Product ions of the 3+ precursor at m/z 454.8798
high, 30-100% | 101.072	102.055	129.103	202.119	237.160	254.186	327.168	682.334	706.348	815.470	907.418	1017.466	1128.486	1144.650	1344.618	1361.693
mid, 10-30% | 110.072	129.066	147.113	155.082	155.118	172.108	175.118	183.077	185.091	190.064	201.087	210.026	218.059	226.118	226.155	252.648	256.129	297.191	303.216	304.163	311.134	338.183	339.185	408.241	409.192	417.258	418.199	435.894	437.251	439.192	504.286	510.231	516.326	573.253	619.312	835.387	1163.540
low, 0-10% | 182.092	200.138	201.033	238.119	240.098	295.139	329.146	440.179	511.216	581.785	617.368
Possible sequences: {"QAEQAESDSNRK": 0.99}
Calculated monoisotopic mass: 1361.6171 Da
Intensity explained: 36%
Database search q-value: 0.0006
Observed mass: 1361.618 Da
Peak assignments:
147.113: y1
303.216: y2
417.258: y3
504.286: y4
252.648: y4++
619.312: y5
706.348: y6
835.387: y7
418.199: y7++
1163.540: y10
329.146: b3
129.103: y1-H2O
409.192: y7-H2O++
1017.466: y9-NH3
573.253: y10-H2O++
182.092: b2-H2O
183.077: b2-NH3
311.134: b3-H2O
439.192: b4-H2O
440.179: b4-NH3
510.231: b5-H2O
511.216: b5-NH3
101.072: a1
172.108: a2
102.055: imm. E

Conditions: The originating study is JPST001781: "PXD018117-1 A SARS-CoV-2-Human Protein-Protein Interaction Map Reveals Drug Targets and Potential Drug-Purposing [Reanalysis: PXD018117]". The sample was digested using trypsin. Instrument = Q Exactive Plus.